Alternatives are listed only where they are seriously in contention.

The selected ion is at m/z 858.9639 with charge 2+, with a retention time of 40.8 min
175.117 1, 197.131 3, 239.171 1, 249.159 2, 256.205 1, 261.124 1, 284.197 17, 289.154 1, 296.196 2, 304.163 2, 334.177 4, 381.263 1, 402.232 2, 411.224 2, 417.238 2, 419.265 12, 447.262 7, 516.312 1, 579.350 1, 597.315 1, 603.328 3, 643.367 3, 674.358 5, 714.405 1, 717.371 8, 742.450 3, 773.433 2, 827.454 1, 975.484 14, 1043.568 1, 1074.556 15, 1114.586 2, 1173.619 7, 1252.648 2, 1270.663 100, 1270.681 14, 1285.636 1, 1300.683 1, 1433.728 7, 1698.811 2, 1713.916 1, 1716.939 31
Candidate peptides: {"LGLYPVVDSVAWIER": 0.99}
Molecular formula: C81H125N19O22; Theoretical neutral mass: 1715.9247 Da; Intensity explained: 60%; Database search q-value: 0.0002; Protein: Thiamine-phosphate synthase (thiE, A6TGQ0); Position in protein: 13-27; Precursor neutral mass: 1715.913 Da
Matched peaks:
175.117 1 <y1+>, 197.131 3 <internal-PV>, 239.171 1 <unassigned>, 249.159 2 <unassigned>, 256.205 1 <a3+>, 261.124 1 <internal-YP>, 284.197 17 <b3+>, 289.154 1 <unassigned>, 296.196 2 <internal-PVV>, 304.163 2 <y2+>, 334.177 4 <internal-GLY>, 381.263 1 <unassigned>, 402.232 2 <unassigned>, 411.224 2 <internal-PVVD>, 417.238 2 <y3+>, 419.265 12 <a4+>, 447.262 7 <b4+>, 516.312 1 <unassigned>, 579.350 1 <unassigned>, 597.315 1 <internal-PVVDSV>, 603.328 3 <y4+>, 643.367 3 <b6+>, 674.358 5 <y5+>, 714.405 1 <unassigned>, 717.371 8 <y12++>, 742.450 3 <b7+>, 773.433 2 <y6+>, 827.454 1 <unassigned>, 975.484 14 <y8+>, 1043.568 1 <b10+>, 1074.556 15 <y9+>, 1114.586 2 <b11+>, 1173.619 7 <y10+>, 1252.648 2 <y11-H2O+>, 1270.663 100 <unassigned>, 1270.681 14 <y11+>, 1285.636 1 <unassigned>, 1300.683 1 <b12+>, 1433.728 7 <y12+>, 1698.811 2 <unassigned>, 1713.916 1 <unassigned>, 1716.939 31 <p+>

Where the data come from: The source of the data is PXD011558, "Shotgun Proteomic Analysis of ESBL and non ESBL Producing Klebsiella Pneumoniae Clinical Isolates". The biological material was derived from Klebsiella pneumoniae subsp. pneumoniae KP5-1. Digestion protease: trypsin. Analysis was carried out on TripleTOF 5600.